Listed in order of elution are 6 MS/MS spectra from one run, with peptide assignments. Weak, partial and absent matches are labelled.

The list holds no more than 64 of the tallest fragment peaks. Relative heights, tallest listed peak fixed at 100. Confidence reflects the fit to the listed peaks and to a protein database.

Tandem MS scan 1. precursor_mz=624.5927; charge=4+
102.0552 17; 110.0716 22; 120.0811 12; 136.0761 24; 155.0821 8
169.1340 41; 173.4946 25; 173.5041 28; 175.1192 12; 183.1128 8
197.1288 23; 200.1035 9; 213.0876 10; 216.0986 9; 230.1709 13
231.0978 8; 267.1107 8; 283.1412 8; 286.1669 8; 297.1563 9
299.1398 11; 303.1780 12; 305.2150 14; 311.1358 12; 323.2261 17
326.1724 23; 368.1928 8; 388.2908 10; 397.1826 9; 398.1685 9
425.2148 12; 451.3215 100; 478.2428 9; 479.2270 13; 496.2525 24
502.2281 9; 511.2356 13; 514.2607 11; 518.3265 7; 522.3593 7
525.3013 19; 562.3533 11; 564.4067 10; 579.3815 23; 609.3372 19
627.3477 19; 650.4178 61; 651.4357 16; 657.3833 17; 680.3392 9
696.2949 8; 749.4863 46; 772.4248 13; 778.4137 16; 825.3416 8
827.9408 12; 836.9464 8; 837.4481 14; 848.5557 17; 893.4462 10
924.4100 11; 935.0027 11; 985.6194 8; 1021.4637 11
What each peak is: {"y1 +K[+304.2071]": 451.3215, "y2 +Q": 579.3815, "y3 +A": 650.4178, "y4 +V": 749.4863, "y5 +V": 848.5557, "y6 +H": 985.6194, "y9^2+ +AQE": 657.3833, "y11^2+ +TE": 772.4248, "y12^2+ +E": 836.9464, "y14^2+ +PV": 935.0027, "b2 +QA": 200.1035, "b6": 514.2607, "b7 +L": 627.3477, "y2-17": 562.3533, "y12-18^2+": 827.9408, "b4-17": 311.1358, "b5-18": 397.1826, "b5-17": 398.1685, "b6-18": 496.2525, "b7-18": 609.3372, "internal PV-28": 169.1340, "internal PV": 197.1288, "internal ET-18": 213.0876, "internal GAS": 216.0986, "internal ET": 231.0978, "internal EH": 267.1107, "internal PVE": 326.1724, "imm(E)": 102.0552, "imm(H)": 110.0716, "tag ion": 305.2150, "y12^2+ isotope": 837.4481}
ID: QAGASVLPVETEAQEHVVAQK[+304.2071] (0.99)

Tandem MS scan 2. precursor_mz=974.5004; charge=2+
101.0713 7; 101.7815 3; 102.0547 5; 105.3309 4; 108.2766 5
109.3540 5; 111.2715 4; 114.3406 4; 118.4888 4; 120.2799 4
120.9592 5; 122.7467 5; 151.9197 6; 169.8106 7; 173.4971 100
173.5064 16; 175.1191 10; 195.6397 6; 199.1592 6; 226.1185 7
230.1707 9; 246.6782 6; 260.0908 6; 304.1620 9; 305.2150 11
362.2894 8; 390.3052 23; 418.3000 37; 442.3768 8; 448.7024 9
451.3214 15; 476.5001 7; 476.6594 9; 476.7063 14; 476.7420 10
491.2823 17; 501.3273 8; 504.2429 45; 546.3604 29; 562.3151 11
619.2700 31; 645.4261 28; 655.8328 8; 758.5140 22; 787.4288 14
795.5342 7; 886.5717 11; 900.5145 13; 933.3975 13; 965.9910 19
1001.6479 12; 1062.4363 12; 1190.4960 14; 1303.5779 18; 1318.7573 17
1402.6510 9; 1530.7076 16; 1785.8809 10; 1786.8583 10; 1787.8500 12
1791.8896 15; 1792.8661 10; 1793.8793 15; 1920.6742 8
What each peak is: {"y1 +R": 175.1191, "y2 +E": 304.1620, "y4 +AE": 504.2429, "y5 +D": 619.2700, "y8 +QAD": 933.3975, "y9 +Q[+0.9840]": 1062.4363, "y10 +Q": 1190.4960, "y11 +L": 1303.5779, "y12 +V": 1402.6510, "y13 +Q": 1530.7076, "b1 +[+304.2071]-I": 418.3000, "b2 +Q": 546.3604, "b3 +V": 645.4261, "b4 +L": 758.5140, "b5 +Q": 886.5717, "a1": 390.3052, "p-17^2+": 965.9910, "imm(Q)": 101.0713, "imm(E)": 102.0547, "tag ion": 305.2150}
ID: [+304.2071]-IQVLQQ[+0.9840]QADDAEER (0.95); or [+304.2071]-IQVLQQQ[+0.9840]ADDAEER (0.05)
Positional isomers that this scan does not fully resolve.

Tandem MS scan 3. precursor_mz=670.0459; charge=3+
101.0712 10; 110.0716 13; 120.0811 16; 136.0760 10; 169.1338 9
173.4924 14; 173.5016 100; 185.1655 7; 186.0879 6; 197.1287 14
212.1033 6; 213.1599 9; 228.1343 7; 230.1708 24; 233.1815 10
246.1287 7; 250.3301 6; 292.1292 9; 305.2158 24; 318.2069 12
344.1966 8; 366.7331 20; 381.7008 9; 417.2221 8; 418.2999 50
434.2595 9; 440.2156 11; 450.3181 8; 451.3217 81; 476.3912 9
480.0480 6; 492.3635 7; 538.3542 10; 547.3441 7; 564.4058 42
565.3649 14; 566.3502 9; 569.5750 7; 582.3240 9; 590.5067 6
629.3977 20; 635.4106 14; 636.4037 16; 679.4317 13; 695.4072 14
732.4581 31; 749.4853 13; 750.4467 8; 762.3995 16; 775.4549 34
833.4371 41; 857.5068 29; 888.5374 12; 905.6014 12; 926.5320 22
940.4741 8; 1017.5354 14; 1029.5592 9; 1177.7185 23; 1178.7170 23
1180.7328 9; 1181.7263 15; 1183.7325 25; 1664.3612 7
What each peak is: {"y1 +K[+304.2071]": 451.3217, "y2 +S": 538.3542, "y3 +P": 635.4106, "y3^2+": 318.2069, "y4 +P": 732.4581, "y4^2+": 366.7331, "b4": 762.3995, "b5 +A": 833.4371, "b7 +PV": 1029.5592, "internal PVF": 344.1966, "imm(F)": 120.0811, "tag ion": 305.2158}
ID: [+304.2071]-DVNEAPVFVPPSK[+304.2071] via the M+1 peak (0.90)
Likely co-fragmented peptide: [+304.2071]-LPNLDC[+57.0215]IQNANK[+304.2071] (3+), giving y2 565.3649, b3 629.3977, y3 636.4037, y4 750.4467, b5 857.5068, b6 1017.5354

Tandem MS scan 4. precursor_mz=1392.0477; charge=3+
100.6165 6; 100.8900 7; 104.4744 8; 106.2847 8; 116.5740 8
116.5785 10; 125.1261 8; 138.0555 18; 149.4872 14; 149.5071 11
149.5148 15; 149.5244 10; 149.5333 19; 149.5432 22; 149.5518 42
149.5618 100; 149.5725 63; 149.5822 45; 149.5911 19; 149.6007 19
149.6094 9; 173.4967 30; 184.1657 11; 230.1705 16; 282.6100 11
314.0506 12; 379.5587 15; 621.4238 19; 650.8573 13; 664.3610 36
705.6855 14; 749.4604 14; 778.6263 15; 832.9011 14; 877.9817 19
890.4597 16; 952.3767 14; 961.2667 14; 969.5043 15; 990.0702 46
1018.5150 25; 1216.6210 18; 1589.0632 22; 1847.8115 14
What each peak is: {"y3 +LGK[+304.2071]": 621.4238, "y8^2+": 749.4604, "y13^2+": 990.0702, "b4": 664.3610, "b6 +PE": 890.4597, "b7 +Q": 1018.5150}
ID: [+304.2071]-ASNSPEQSSC[+57.0215]LEGLDSEVPGPTEDLK[+304.2071]TDLGK[+304.2071] via the M+1 peak (0.60); or another sequence or form (0.40)

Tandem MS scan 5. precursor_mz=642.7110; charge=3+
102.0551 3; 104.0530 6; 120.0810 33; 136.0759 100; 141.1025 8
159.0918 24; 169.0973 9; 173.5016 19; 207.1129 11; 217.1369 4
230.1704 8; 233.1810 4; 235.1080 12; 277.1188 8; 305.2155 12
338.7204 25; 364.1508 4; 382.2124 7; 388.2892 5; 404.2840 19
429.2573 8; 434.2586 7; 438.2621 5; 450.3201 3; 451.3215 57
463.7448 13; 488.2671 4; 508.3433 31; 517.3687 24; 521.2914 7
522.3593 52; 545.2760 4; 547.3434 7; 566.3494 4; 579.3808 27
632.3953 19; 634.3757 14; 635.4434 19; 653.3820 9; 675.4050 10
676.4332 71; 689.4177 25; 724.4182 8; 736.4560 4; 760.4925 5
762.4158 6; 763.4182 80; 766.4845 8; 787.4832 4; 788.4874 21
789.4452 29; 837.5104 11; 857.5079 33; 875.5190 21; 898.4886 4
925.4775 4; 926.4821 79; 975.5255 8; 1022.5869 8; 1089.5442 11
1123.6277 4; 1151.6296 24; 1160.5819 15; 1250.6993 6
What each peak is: {"y1 +K[+304.2071]": 451.3215, "y2 +G": 508.3433, "y3 +A": 579.3808, "y4 +P": 676.4332, "y4^2+": 338.7204, "b1 +[+304.2071]-V": 404.2840, "b2 +L": 517.3687, "b3 +N[+0.9840]": 632.3953, "b4 +G": 689.4177, "b5 +V": 788.4874, "b6 +S": 875.5190, "b7 +F": 1022.5869, "b8 +E": 1151.6296, "b9 +V": 1250.6993, "b6-18": 857.5079, "a5": 760.4925, "internal SFE": 364.1508, "imm(E)": 102.0551, "imm(F)": 120.0810, "tag ion": 305.2155}
ID: [+304.2071]-VLN[+0.9840]GVSFEVPAGK[+304.2071] (0.99)

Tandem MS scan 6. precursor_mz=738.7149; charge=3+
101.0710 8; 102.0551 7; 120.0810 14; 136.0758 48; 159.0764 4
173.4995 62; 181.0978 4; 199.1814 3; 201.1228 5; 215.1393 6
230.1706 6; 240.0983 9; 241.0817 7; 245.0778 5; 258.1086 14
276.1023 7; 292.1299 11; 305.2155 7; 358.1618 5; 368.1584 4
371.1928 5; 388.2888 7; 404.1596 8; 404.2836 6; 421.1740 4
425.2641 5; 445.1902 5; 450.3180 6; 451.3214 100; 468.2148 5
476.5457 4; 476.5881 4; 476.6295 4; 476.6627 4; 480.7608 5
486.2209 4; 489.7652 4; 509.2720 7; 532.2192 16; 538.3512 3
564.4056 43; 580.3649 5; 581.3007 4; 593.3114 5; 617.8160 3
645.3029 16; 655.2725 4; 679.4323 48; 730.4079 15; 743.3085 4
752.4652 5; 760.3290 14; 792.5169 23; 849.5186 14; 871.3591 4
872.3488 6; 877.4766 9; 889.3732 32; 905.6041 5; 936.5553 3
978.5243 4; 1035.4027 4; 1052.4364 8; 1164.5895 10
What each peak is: {"y1 +K[+304.2071]": 451.3214, "y2 +I": 564.4056, "y3 +D": 679.4323, "y4 +L": 792.5169, "y5 +L": 905.6041, "b2 +M[+15.9949]Q": 276.1023, "b3 +Q": 404.1596, "b4 +Q": 532.2192, "b5 +L": 645.3029, "b6 +D": 760.3290, "b7 +E": 889.3732, "b8 +Y": 1052.4364, "b6-17": 743.3085, "b7-18": 871.3591, "b7-17": 872.3488, "b8-17": 1035.4027, "internal QE-18": 240.0983, "internal DE": 245.0778, "internal QE": 258.1086, "internal YQ": 292.1299, "internal LDE": 358.1618, "internal QEL": 371.1928, "internal EYQ": 421.1740, "internal QLDE": 486.2209, "imm(Q)": 101.0710, "imm(E)": 102.0551, "imm(Y)": 136.0758, "tag ion": 305.2155}
ID: M[+15.9949]QQQLDEYQELLDIK[+304.2071] (0.99)

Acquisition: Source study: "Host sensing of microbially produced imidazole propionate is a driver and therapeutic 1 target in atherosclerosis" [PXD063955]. Sample species: Mus musculus. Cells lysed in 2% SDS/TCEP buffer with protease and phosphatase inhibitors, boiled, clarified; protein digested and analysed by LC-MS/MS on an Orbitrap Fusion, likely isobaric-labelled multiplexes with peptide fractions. Protease used: trypsin. Instrument used: Orbitrap Fusion. Fragmentation used: HCD.